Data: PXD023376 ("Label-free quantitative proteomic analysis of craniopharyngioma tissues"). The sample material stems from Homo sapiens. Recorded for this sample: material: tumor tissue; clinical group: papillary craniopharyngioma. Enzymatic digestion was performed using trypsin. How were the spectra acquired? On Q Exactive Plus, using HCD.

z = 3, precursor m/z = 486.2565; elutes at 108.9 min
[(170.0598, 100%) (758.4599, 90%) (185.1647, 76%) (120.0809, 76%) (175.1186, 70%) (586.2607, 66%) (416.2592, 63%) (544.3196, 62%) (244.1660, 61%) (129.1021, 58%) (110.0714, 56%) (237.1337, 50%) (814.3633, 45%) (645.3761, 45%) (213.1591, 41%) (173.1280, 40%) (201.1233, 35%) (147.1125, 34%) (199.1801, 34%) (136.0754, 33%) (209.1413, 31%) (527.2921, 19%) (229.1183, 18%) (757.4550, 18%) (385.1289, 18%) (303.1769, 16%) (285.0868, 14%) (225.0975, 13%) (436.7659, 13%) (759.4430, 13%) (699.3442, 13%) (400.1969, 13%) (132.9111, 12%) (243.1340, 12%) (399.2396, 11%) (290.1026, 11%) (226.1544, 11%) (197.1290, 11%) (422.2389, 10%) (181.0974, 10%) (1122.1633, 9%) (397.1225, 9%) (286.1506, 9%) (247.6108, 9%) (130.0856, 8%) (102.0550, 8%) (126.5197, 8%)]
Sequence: HVYGELDVQIQR
Probability correct: 99%
Elemental formula: C64H101N19O20
Calculated monoisotopic mass: 1455.7470 Da
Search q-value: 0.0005
Protein: Coagulation factor XIII A chain (F13A1, P00488)
Position in protein: 717-728
Measured neutral mass: 1455.748 Da
Fragment annotation:
| m/z | ion |
|---|---|
| 175.12 | y1 |
| 586.26 | b5 |
| 416.26 | y3 |
| 544.32 | y4 |
| 110.07 | imm. H |
| 237.13 | b2 |
| 814.36 | b7 |
| 136.08 | imm. Y |
| 209.14 | a2 |
| 527.29 | y4-NH3 |
| 303.18 | y2 |
| 699.34 | b6 |
| 400.20 | b3 |
| 286.15 | y2-NH3 |
| 102.06 | imm. E |